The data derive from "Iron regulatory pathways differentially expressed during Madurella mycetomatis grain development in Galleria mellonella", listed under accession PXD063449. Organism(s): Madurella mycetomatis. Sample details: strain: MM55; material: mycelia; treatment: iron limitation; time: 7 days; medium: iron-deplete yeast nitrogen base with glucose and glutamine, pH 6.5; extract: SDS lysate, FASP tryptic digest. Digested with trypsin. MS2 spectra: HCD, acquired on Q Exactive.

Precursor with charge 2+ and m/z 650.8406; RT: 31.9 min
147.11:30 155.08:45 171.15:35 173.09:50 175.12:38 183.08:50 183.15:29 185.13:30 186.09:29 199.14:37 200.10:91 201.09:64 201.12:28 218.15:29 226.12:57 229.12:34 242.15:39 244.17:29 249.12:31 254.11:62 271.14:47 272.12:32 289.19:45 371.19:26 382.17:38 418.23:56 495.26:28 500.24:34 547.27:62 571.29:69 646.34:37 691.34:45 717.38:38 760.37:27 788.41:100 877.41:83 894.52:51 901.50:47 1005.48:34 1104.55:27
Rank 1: EAAQIAAVEEAAK (prob. 99%)
Modified residues: none
Chemical formula: C55H93N15O21
Matched intensity: 60%
Bonds covered: 11 of 12
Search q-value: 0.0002
From protein: mRNA 3'-end-processing protein RNA14 (MMYC01_203818, A0A175WB21)
Taxon: Madurella mycetomatis
Observed mass: 1299.667 Da
Order taken from the database: E1-A2
Peak annotations:
- y1, 147.11
- a2, 173.09
- b2-H2O, 183.08
- internal IA, 185.13
- internal AQ, 200.10
- b2, 201.09
- y2-NH3, 201.12
- y2, 218.15
- internal VE, 229.12
- internal QI, 242.15
- b3-H2O, 254.11
- internal AAQ, 271.14
- b3, 272.12
- y3, 289.19
- internal AAVE, 371.19
- b4-H2O, 382.17
- y4, 418.23
- b5-H2O, 495.26
- y5, 547.27
- y6, 646.34
- y7, 717.38
- y8, 788.41
- y9, 901.50